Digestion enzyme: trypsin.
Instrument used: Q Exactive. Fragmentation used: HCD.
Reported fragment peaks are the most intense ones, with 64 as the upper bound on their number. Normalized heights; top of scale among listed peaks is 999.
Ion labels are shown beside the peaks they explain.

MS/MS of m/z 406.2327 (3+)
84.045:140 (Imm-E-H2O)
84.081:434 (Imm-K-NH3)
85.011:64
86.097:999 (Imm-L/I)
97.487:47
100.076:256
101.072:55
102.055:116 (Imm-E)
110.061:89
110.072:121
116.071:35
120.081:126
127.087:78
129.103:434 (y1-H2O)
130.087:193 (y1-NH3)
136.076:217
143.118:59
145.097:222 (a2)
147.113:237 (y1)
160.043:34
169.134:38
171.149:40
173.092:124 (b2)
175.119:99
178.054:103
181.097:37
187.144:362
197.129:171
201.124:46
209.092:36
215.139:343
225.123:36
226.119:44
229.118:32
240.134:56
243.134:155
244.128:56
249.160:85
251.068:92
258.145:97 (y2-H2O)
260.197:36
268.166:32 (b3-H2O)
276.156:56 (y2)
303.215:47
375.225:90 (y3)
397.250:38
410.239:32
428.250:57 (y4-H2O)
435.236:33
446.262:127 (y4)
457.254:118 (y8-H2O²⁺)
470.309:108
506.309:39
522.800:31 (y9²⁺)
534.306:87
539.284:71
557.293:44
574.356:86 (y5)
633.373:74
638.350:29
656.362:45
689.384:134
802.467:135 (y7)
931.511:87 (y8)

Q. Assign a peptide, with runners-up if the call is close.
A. ATLEVEKAVEK
Est. probability: 99%

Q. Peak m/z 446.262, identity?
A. The peak at m/z 446.262 is y4: the last 4 residues (AVEK), charge 1+.